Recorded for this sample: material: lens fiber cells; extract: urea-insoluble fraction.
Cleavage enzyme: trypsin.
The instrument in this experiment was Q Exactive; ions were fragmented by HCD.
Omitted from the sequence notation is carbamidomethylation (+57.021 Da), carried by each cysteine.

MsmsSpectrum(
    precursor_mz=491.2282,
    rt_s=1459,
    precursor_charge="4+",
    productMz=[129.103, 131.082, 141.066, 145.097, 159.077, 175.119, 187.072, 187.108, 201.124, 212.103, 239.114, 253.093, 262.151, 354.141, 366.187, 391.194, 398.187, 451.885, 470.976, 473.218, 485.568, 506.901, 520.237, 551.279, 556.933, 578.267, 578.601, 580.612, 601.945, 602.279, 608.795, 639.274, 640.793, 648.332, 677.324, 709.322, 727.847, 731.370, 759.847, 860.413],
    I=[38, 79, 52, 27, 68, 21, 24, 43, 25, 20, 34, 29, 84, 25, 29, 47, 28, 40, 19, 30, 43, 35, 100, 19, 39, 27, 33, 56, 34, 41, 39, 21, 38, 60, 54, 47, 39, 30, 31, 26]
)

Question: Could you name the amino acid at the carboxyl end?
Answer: Arginine (R).

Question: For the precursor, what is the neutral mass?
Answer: By the relation M = (m/z − 1.00728) × 4, M is 1960.884 Da.

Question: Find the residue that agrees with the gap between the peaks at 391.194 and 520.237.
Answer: The gap amounts to 129.043; the matching residue is glutamate (E) at residue mass 129.043.

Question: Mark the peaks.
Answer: 175.119 is y1, 262.151 is y2, 391.194 is y3, 520.237 is y4, 648.332 is y5, 398.187 is y6 2+, 640.793 is y10 2+, 709.322 is y11 2+, 473.218 is y11 3+, 759.847 is y12 2+, 506.901 is y12 3+, 578.267 is y14 3+, 601.945 is y15 3+, 159.077 is b2, 731.370 is y6-CH4SO, 366.187 is y6-CH4SO 2+, 860.413 is y7-CH4SO, 608.795 is y10-CH4SO 2+, 677.324 is y11-CH4SO 2+, 727.847 is y12-CH4SO 2+, 141.066 is b2-H2O, 212.103 is b3-H2O, 131.082 is a2, 187.072 is int(AD), 201.124 is int(VT), 239.114 is int(TH), 253.093 is int(HD), 354.141 is int(THD), 578.601 is y14 3+ iso1, 602.279 is y15 3+ iso1

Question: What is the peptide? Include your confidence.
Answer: GTADVTHDLQEM[Oxidation]KEESR
P(correct): 99%